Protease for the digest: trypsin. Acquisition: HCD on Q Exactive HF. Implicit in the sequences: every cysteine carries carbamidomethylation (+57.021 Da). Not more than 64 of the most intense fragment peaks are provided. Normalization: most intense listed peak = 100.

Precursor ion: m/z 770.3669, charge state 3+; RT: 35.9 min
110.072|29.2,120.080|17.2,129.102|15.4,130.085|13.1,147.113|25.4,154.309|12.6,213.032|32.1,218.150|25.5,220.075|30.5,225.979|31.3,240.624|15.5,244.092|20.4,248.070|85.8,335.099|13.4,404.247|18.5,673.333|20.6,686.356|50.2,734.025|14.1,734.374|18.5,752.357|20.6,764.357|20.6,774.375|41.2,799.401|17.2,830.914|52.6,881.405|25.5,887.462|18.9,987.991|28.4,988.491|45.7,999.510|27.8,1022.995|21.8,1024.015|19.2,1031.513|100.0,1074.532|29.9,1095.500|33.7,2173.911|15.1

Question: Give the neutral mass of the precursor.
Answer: It comes to 2308.079 Da, via (m/z − 1.00728) × 3.

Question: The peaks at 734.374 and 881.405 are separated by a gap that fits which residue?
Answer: Observed difference: 147.031. Matching residue: methionine (M) with oxidation. Residue mass: 147.035.

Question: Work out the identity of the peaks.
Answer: 147.113 (y1) | 218.150 (y2) | 404.247 (y4) | 734.374 (y7) | 881.405 (y8) | 1095.500 (y10) | 673.333 (y12²⁺) | 774.375 (y14²⁺) | 830.914 (y15²⁺) | 887.462 (y16²⁺) | 987.991 (y18²⁺) | 1031.513 (y19²⁺) | 248.070 (b2) | 335.099 (b3) | 129.102 (y1-H2O) | 130.085 (y1-NH3) | 999.510 (y19-CH4SO²⁺) | 1022.995 (y19-NH3²⁺) | 220.075 (a2) | 764.357 (p-H2O³⁺) | 244.092 (int(QD)) | 110.072 (H immonium) | 988.491 (y18²⁺ isotope)

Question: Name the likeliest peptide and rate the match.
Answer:
- SCSSNLLTTHLDVM(+15.99)SQDSVAK - 99%